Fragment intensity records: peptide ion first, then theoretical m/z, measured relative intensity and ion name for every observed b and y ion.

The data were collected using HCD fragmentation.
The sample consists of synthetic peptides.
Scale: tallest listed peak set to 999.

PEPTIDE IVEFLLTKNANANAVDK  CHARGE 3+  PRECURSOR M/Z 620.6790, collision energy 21
m/z 147.113 intensiteit 21 (y1)
m/z 213.160 intensiteit 348 (b2)
m/z 262.140 intensiteit 15 (y2)
m/z 342.202 intensiteit 98 (b3)
m/z 432.245 intensiteit 11 (y4)
m/z 458.728 intensiteit 9 (y9++)
m/z 472.794 intensiteit 28 (b8++)
m/z 489.271 intensiteit 55 (b4)
m/z 522.775 intensiteit 50 (y10++)
m/z 529.816 intensiteit 35 (b9++)
m/z 546.288 intensiteit 25 (y5)
m/z 565.334 intensiteit 17 (b10++)
m/z 573.299 intensiteit 139 (y11++)
m/z 602.355 intensiteit 44 (b5)
m/z 617.325 intensiteit 45 (y6)
m/z 629.841 intensiteit 255 (y12++)
m/z 686.383 intensiteit 163 (y13++)
m/z 715.439 intensiteit 29 (b6)
m/z 731.368 intensiteit 72 (y7)
m/z 759.917 intensiteit 265 (y14++)
m/z 802.405 intensiteit 28 (y8)
m/z 824.439 intensiteit 999 (y15++)
m/z 873.973 intensiteit 154 (y16++)
m/z 916.448 intensiteit 33 (y9)
m/z 1058.625 intensiteit 11 (b9)
m/z 1145.591 intensiteit 10 (y11)

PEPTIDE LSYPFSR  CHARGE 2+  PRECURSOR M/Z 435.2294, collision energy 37
m/z 175.119 intensiteit 227 (y1)
m/z 201.123 intensiteit 111 (b2)
m/z 253.640 intensiteit 266 (y4++)
m/z 262.151 intensiteit 113 (y2)
m/z 335.171 intensiteit 3 (y5++)
m/z 409.219 intensiteit 245 (y3)
m/z 506.272 intensiteit 999 (y4)
m/z 608.308 intensiteit 2 (b5)
m/z 669.336 intensiteit 207 (y5)
m/z 756.367 intensiteit 293 (y6)

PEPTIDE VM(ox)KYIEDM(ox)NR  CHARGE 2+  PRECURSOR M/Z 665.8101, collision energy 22
m/z 175.119 intensiteit 40 (y1)
m/z 247.111 intensiteit 531 (b2)
m/z 375.206 intensiteit 324 (b3)
m/z 436.197 intensiteit 250 (y3)
m/z 538.269 intensiteit 321 (b4)
m/z 542.758 intensiteit 999 (y8++)
m/z 551.224 intensiteit 218 (y4)
m/z 616.276 intensiteit 447 (y9++)
m/z 651.353 intensiteit 286 (b5)
m/z 680.267 intensiteit 494 (y5)
m/z 780.396 intensiteit 113 (b6)
m/z 793.351 intensiteit 542 (y6)
m/z 895.423 intensiteit 196 (b7)
m/z 956.414 intensiteit 845 (y7)
m/z 1084.509 intensiteit 734 (y8)
m/z 1156.501 intensiteit 38 (b9)

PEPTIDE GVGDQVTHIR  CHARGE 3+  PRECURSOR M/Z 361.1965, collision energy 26
m/z 157.097 intensiteit 179 (b2)
m/z 175.119 intensiteit 170 (y1)
m/z 213.135 intensiteit 31 (y3++)
m/z 214.119 intensiteit 4 (b3)
m/z 263.658 intensiteit 62 (y4++)
m/z 288.203 intensiteit 150 (y2)
m/z 313.193 intensiteit 39 (y5++)
m/z 377.222 intensiteit 118 (y6++)
m/z 425.262 intensiteit 299 (y3)
m/z 434.735 intensiteit 110 (y7++)
m/z 454.235 intensiteit 86 (b9++)
m/z 463.246 intensiteit 664 (y8++)
m/z 512.780 intensiteit 4 (y9++)
m/z 526.310 intensiteit 999 (y4)
m/z 625.378 intensiteit 517 (y5)
m/z 753.437 intensiteit 116 (y6)

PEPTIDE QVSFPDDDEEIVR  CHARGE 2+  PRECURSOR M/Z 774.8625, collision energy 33
m/z 175.119 intensiteit 97 (y1)
m/z 228.134 intensiteit 223 (b2)
m/z 274.187 intensiteit 34 (y2)
m/z 315.166 intensiteit 116 (b3)
m/z 387.271 intensiteit 52 (y3)
m/z 462.235 intensiteit 12 (b4)
m/z 516.314 intensiteit 57 (y4)
m/z 544.249 intensiteit 299 (y9++)
m/z 617.783 intensiteit 48 (y10++)
m/z 645.357 intensiteit 148 (y5)
m/z 760.384 intensiteit 131 (y6)
m/z 875.411 intensiteit 170 (y7)
m/z 990.437 intensiteit 125 (y8)
m/z 1087.490 intensiteit 999 (y9)
m/z 1234.559 intensiteit 116 (y10)
m/z 1321.591 intensiteit 465 (y11)
m/z 1420.659 intensiteit 18 (y12)

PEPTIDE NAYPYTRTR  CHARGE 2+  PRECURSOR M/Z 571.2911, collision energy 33
m/z 175.119 intensiteit 249 (y1)
m/z 186.087 intensiteit 736 (b2)
m/z 276.167 intensiteit 64 (y2)
m/z 349.151 intensiteit 450 (b3)
m/z 397.219 intensiteit 652 (y6++)
m/z 478.751 intensiteit 495 (y7++)
m/z 514.270 intensiteit 165 (y8++)
m/z 533.315 intensiteit 50 (y4)
m/z 696.379 intensiteit 86 (y5)
m/z 793.432 intensiteit 999 (y6)
m/z 866.416 intensiteit 55 (b7)
m/z 956.495 intensiteit 133 (y7)
m/z 967.463 intensiteit 84 (b8)